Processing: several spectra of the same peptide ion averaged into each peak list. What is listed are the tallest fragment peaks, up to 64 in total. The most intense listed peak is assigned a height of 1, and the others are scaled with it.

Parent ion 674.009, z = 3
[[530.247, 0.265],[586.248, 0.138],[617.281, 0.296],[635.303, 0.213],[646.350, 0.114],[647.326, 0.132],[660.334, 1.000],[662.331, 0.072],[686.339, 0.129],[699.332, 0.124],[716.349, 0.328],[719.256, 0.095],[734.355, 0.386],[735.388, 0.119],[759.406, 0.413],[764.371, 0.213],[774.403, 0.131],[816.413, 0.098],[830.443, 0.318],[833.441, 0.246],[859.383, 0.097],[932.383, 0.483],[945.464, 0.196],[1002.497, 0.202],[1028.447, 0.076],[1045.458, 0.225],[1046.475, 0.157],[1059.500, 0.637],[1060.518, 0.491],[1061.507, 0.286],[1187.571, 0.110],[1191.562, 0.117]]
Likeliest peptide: VSVFDSVVQGGDAVWEGLR
P(correct): 99%
Molecular formula: C90H138N24O29
Share of listed intensity explained: 69%
Order not fixed by the main ion series: V1-S6, W15-R19
What each peak is:
[[530.247, 0.265] = y10++,[586.248, 0.138] = unknown,[617.281, 0.296] = b6-H2O,[635.303, 0.213] = b6,[646.350, 0.114] = unknown,[647.326, 0.132] = unknown,[660.334, 1.000] = y5,[662.331, 0.072] = unknown,[686.339, 0.129] = unknown,[699.332, 0.124] = unknown,[716.349, 0.328] = b7-H2O,[719.256, 0.095] = unknown,[734.355, 0.386] = b7,[735.388, 0.119] = unknown,[759.406, 0.413] = y6,[764.371, 0.213] = unknown,[774.403, 0.131] = unknown,[816.413, 0.098] = unknown,[830.443, 0.318] = y7,[833.441, 0.246] = b8,[859.383, 0.097] = y16-NH3++,[932.383, 0.483] = unknown,[945.464, 0.196] = y8,[1002.497, 0.202] = y9,[1028.447, 0.076] = unknown,[1045.458, 0.225] = unknown,[1046.475, 0.157] = unknown,[1059.500, 0.637] = y10,[1060.518, 0.491] = y10 13C,[1061.507, 0.286] = y10 13C2,[1187.571, 0.110] = y11,[1191.562, 0.117] = unknown]

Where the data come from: Sample source (organism): Zea mays. Precursor fragmentation: CID.